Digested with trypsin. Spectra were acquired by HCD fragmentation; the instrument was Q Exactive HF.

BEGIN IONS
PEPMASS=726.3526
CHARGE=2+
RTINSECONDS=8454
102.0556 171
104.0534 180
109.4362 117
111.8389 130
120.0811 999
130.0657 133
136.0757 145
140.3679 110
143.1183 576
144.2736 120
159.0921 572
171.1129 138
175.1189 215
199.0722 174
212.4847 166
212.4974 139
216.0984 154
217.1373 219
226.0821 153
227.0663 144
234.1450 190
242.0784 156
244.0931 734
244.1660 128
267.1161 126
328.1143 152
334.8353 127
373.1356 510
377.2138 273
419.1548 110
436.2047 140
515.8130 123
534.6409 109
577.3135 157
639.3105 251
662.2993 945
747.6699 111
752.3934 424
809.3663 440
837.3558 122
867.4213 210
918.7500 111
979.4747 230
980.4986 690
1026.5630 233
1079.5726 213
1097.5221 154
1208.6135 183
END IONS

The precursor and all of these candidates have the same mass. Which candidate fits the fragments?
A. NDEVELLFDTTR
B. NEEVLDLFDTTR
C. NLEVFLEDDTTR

(B)
Compare the matched b and y ions: 4 for A, 10 for B and 2 for C.

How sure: 0.99
Fragment annotation: imm(F) = 120.0811, b_2 = 244.0931, y_8 = 980.4986, b_3 = 373.1356, y_6 = 752.3934, y_3 = 377.2138, y_5 = 639.3105, y_1 = 175.1189, y_9 = 1079.5726, y_7 = 867.4213, y_10 = 1208.6135, imm(E) = 102.0556, a_2 = 216.0984, b_2-H2O = 226.0821, b_2-NH3 = 227.0663